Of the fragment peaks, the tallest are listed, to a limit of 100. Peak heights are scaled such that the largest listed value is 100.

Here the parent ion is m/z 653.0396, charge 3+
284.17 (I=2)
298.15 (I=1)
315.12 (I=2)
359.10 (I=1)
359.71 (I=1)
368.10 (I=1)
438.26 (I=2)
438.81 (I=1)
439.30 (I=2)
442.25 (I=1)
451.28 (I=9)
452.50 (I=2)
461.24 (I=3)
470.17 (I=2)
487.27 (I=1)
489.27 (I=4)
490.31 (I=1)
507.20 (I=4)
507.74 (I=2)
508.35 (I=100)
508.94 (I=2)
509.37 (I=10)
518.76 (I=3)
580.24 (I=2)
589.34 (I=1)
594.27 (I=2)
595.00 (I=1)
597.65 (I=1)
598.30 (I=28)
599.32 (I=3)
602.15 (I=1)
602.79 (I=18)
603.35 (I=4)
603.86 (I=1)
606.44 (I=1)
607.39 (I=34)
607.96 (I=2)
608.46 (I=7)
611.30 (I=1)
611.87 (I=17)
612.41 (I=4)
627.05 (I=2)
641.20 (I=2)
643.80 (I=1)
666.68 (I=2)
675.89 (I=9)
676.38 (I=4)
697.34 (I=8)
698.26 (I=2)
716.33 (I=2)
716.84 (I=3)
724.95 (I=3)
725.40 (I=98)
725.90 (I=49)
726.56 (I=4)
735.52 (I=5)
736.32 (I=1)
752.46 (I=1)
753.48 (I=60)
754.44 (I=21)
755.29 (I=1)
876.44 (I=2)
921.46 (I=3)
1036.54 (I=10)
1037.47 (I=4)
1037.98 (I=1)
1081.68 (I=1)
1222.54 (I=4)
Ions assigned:
- y2, 508.35
- b10²⁺, 725.40
- b4, 753.48
- y3, 607.39
- b4 13C, 754.44
- y8²⁺ or b8-H2O²⁺, 602.79
- b8²⁺, 611.87
- y6 or b7, 1036.54
- y1, 451.28
- b9²⁺, 675.89
- y4, 735.52
- b8, 1222.54
- b10-H2O²⁺, 716.33
- y4 13C, 736.32
Call: (+304.21)-TFTVPADWQVGK(+304.21) [98%]
Monoisotopic mass: 1956.0966 Da; Share of listed intensity explained: 66%; Backbone bonds with an ion: 5 of 11; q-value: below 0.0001; Protein: Beta-galactosidase (KY5_7374, A0A291QLF4); Residues: 386-397; Species: Streptomyces formicae; Order not shown by the fragments: T1-V4, P5-W8

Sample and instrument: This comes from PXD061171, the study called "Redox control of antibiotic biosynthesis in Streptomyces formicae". The sample under study is from Streptomyces formicae. Conditions of this sample: material: whole-cell biomass; medium: SFM agar; time: 5 days growth. For digestion, trypsin was used. MS/MS on Orbitrap Eclipse, fragmentation by CID. Low-resolution MS/MS; allow 0.5 m/z on fragment masses.